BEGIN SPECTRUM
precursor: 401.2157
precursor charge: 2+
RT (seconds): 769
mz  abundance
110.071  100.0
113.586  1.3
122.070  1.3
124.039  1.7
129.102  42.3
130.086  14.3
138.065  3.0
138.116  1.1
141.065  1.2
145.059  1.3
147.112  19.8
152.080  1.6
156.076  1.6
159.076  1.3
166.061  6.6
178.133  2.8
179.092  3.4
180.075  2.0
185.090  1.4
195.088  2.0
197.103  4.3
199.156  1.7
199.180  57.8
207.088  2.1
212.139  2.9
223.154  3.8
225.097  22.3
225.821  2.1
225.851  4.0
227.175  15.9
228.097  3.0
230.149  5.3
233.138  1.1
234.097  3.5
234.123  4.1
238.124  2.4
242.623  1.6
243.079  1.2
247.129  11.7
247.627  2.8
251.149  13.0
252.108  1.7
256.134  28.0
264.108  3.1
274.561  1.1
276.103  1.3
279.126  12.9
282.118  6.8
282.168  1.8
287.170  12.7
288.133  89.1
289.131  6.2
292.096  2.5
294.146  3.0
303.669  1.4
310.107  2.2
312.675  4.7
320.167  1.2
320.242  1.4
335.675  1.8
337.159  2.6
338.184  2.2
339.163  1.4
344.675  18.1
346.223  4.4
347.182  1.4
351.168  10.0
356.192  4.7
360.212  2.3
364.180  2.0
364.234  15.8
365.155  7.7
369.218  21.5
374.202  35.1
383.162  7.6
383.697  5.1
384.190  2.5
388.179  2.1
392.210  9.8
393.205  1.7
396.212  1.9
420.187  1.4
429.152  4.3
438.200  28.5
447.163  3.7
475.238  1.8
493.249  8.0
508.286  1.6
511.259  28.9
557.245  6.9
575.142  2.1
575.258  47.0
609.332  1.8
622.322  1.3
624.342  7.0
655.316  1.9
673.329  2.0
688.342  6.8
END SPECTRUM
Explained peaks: 110.071 (imm(H)) | 129.102 (y1-18) | 130.086 (y1-17) | 145.059 (int. SG) | 147.112 (y1) | 197.103 (int. HS-28) | 199.180 (a2) | 207.088 (int. HS-18) | 223.154 (int. LH-28) | 225.097 (int. HS) | 227.175 (b2) | 230.149 (y2-64) | 251.149 (int. LH) | 256.134 (y5-64^2) | 264.108 (int. HSG-18) | 279.126 (y5-18^2) | 282.118 (int. HSG) | 287.170 (y3-64) | 288.133 (y5^2) | 292.096 (int. SGM[+15.9949]) | 294.146 (y2) | 312.675 (y6-64^2) | 338.184 (int. LHS) | 344.675 (y6^2) | 346.223 (b3-18) | 351.168 (y3) | 364.234 (b3) | 369.218 (parent-64^2) | 374.202 (y4-64) | 392.210 (parent-18^2) | 420.187 (y4-18) | 429.152 (int. HSGM[+15.9949]) | 438.200 (y4) | 508.286 (b5) | 511.259 (y5-64) | 557.245 (y5-18) | 575.258 (y5) | 624.342 (y6-64) | 655.316 (b6) | 688.342 (y6)
Candidates, best first:
1. LLHSGM[+15.9949]K (99%)
PTMs: oxidation on M6
Molecular formula: C34H60N10O10S
Calculated monoisotopic mass: 800.4215 Da
Matched intensity: 82%
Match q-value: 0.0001
Protein match: Bromodomain-containing protein 7 (BRD7, Q9NPI1)
Species: Homo sapiens
Neutral mass: 800.417 Da
Order taken from the database: none

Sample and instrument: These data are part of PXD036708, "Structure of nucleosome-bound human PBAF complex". The sample was sourced from Homo sapiens. Enzyme used for proteolysis: trypsin. Instrument: Q Exactive, HCD.